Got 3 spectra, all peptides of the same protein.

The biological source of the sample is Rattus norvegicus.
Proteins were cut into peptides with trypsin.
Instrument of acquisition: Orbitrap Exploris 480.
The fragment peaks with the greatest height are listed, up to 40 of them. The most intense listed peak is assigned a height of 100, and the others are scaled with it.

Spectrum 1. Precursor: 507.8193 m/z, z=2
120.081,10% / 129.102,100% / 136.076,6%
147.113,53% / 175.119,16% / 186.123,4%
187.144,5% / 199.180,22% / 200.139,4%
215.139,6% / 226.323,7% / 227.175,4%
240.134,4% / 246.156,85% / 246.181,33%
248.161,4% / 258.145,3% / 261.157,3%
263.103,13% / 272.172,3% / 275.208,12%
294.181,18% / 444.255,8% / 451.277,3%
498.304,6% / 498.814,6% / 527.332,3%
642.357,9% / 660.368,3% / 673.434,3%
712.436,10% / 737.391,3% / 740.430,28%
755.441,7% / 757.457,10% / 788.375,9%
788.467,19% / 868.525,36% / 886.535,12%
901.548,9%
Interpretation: LIDRLEKK
Assignment confidence: 99%
Explained peaks: 129.102 -> y1-H2O; 147.113 -> y1; 199.180 -> a2; 227.175 -> b2; 275.208 -> y2; 451.277 -> y7++; 498.304 -> b4; 498.814 -> p-H2O++; 527.332 -> RLEK internal; 673.434 -> y5; 712.436 -> a6; 740.430 -> b6; 788.467 -> y6; 868.525 -> b7; 901.548 -> y7

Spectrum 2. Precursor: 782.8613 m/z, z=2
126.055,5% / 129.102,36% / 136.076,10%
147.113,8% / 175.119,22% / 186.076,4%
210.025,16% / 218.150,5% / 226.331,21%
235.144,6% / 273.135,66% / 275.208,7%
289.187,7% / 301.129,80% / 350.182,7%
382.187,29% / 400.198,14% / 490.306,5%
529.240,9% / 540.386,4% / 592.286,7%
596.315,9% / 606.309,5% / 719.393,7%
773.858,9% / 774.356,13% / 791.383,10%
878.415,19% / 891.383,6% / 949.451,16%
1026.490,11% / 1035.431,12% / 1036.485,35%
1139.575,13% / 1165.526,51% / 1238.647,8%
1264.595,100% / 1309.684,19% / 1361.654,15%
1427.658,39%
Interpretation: HYVESASAQSGC(+57.02)LR
Assignment confidence: 99%
Explained peaks: 136.076 -> imm Y; 175.119 -> y1; 273.135 -> a2; 301.129 -> b2; 382.187 -> b3-H2O; 400.198 -> b3; 529.240 -> b4; 592.286 -> y5; 773.858 -> p-H2O++; 774.356 -> p-H2O++ M+1; 791.383 -> y7; 878.415 -> y8; 949.451 -> y9; 1036.485 -> y10; 1165.526 -> y11; 1264.595 -> y12; 1427.658 -> y13

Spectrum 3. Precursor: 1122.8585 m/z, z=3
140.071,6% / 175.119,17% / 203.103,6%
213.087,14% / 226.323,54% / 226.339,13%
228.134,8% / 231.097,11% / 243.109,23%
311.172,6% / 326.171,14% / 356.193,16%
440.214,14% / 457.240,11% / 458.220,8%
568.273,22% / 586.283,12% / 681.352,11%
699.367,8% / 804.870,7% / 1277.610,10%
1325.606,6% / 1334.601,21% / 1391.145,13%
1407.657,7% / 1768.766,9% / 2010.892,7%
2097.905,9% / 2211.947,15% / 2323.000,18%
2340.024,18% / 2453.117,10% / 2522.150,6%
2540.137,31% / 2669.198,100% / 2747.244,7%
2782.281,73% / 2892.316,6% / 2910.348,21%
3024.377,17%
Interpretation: ETLNQLQSLQNSLEC(+57.02)AMETTEEQTRQER
Assignment confidence: 99%
Explained peaks: 175.119 -> y1; 203.103 -> a2; 213.087 -> b2-H2O; 228.134 -> LN internal; 231.097 -> b2; 243.109 -> NQ internal; 326.171 -> b3-H2O; 356.193 -> LNQ internal; 440.214 -> b4-H2O; 457.240 -> TLNQ internal; 458.220 -> b4; 568.273 -> b5-H2O; 586.283 -> b5; 681.352 -> b6-H2O; 699.367 -> b6; 804.870 -> y13++; 1277.610 -> y10; 1325.606 -> y22-H2O++; 1334.601 -> y22++; 1391.145 -> y23++; 1768.766 -> y14; 2010.892 -> y16; 2097.905 -> y17; 2211.947 -> y18; 2323.000 -> y19-NH3; 2340.024 -> y19; 2453.117 -> y20; 2540.137 -> y21; 2892.316 -> y24-NH3

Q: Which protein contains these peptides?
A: N-terminal EF-hand calcium-binding protein 1 (Necab1, Q9ESB5).

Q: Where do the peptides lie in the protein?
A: ETLNQLQSLQNSLECAMETTEEQTRQER (138-165), LIDRLEKK (224-231), HYVESASAQSGCLR (274-287).

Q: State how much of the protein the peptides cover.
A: Sequence coverage: 50/352 residues, 14%.